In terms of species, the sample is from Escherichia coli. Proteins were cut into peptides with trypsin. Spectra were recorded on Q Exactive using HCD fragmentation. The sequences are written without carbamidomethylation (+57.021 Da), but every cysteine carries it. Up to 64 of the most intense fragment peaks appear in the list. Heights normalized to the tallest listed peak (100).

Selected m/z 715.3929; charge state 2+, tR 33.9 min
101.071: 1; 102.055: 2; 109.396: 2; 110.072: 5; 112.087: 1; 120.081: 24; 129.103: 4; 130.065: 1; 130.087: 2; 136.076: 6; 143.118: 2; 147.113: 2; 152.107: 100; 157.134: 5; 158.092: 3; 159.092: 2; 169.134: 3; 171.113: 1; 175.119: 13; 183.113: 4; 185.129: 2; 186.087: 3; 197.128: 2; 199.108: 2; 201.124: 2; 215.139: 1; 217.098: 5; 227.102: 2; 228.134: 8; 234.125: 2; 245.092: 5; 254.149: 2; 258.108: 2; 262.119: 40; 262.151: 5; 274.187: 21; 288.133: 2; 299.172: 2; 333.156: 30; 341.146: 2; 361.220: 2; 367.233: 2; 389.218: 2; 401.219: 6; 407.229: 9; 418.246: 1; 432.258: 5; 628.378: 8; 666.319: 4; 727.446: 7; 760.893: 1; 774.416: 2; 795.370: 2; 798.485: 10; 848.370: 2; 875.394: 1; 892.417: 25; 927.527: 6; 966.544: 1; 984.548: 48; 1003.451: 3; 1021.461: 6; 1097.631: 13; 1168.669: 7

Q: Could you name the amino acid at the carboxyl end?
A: That is arginine (R).

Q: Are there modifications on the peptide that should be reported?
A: Yes. Present: crotonylation on K9.

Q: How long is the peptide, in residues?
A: Number of residues: 13.

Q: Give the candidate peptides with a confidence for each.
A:
  FNAIGEAVK[+68.0262]AVSR (prob. 0.99)

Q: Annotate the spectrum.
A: imm E at 102.055, imm R-NH3 at 112.087, imm F at 120.081, internal-IG-CO at 143.118, internal-AI-CO at 157.134, y1-NH3 at 158.092, internal-IG at 171.113, y1 at 175.119, internal-AI at 185.129, internal-NA at 186.087, a2 at 234.125, b2-NH3 at 245.092, internal-GEA at 258.108, b2 at 262.119, y2 at 262.151, internal-NAI at 299.172, b3 at 333.156, y3 at 361.220, internal-AVK[+68.0262] at 367.233, y4 at 432.258, y5 at 628.378, y6 at 727.446, y7 at 798.485, y8 at 927.527, y9-H2O at 966.544, y9 at 984.548, y10 at 1097.631, y11 at 1168.669